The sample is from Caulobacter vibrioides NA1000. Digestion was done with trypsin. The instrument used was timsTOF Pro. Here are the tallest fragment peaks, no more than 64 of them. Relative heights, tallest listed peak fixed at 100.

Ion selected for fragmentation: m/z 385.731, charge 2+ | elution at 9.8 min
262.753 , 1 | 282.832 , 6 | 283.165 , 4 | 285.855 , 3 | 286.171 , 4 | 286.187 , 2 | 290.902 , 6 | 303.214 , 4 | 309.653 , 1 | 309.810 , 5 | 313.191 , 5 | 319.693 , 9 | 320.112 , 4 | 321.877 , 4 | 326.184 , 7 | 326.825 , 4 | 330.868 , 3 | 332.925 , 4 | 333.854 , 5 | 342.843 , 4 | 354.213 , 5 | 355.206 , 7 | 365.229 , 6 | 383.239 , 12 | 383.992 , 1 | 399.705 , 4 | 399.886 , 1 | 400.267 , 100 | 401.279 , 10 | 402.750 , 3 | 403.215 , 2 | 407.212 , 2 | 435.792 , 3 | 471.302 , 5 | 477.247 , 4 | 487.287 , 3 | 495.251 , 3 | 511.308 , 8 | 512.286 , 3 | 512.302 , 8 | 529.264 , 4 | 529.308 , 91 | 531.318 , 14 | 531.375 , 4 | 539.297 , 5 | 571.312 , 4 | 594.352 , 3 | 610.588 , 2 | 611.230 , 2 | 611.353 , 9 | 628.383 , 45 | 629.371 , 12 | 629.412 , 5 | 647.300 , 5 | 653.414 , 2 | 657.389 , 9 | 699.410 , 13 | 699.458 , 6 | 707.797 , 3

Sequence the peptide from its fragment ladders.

The precursor has m/z 385.731 and charge 2+, which gives a neutral mass of 769.447 Da.

y series from the C-terminal end, starting value H2O + H+ (19.018):
y2 303.214: +284.196 = possibly K + R (order not shown)
y3 400.267: +97.053 = P
y4 529.308: +129.041 = E
y5 628.383: +99.075 = V
y6 699.410: +71.027 = A
Remaining mass between the last y ion and MH+: 71.04 = A

These steps get as far as AAVEP[284.196 Da], leaving the gaps open.

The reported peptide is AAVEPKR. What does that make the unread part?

KR accounts for the 284.196 gap (calc. 284.196).
Calculated mass 769.445 Da; observed 769.447 Da.

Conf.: 0.99
Peak labels:
400.267: y3
529.308: y4
628.383: y5
699.410: y6
383.239: y3-NH3
611.353: y5-NH3
303.214: y2
512.286: y4-NH3
286.187: y2-NH3